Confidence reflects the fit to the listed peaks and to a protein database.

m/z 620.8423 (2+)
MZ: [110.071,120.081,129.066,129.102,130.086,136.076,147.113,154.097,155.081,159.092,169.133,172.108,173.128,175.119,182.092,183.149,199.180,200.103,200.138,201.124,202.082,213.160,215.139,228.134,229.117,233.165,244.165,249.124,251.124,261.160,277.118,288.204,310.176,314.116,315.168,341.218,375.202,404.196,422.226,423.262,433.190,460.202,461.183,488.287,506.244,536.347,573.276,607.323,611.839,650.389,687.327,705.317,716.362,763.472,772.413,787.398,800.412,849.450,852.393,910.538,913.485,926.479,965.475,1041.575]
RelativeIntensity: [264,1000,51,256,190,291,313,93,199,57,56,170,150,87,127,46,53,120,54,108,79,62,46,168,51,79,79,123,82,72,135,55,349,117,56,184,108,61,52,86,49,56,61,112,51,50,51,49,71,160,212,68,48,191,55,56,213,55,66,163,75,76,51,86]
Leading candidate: QAMFLNLIYK (99%)
Mods: none
Precursor error: +1.2 ppm
Bond coverage: 8 of 9
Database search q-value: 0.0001
Protein: CCAAT/enhancer-binding protein zeta (Cebpz, P53569)
Position in protein: 563-572
Observed mass: 1239.670 Da
Residues whose order the peaks leave open: Q1-A2
Explained peaks: 120.081 [imm(F)]; 310.176 [y2]; 147.113 [y1]; 136.076 [imm(Y)]; 129.102 [y1-H2O]; 800.412 [b7-H2O]; 687.327 [b6-H2O]; 763.472 [y6]; 130.086 [y1-NH3]; 341.218 [internal LNL]; 172.108 [a2]; 228.134 [internal LN]; 910.538 [y7]; 650.389 [y5]; 182.092 [b2-H2O]; 200.103 [b2]; 314.116 [b3-NH3]; 488.287 [internal FLNL]; 375.202 [internal FLN]; 423.262 [y3]; 1041.575 [y8]; 233.165 [internal FL-CO]; 913.485 [b8-H2O]; 261.160 [internal FL]; 611.839 [precursor-H2O(2+)]; 461.183 [b4-NH3]; 460.202 [b4-H2O]; 200.138 [internal LN-CO]; 506.244 [internal MFLN]; 536.347 [y4]

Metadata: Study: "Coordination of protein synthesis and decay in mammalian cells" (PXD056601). Sampled organism(s): Mus musculus. Digest: trypsin. Tandem mass spectra were obtained on Orbitrap Exploris 480 by means of HCD fragmentation.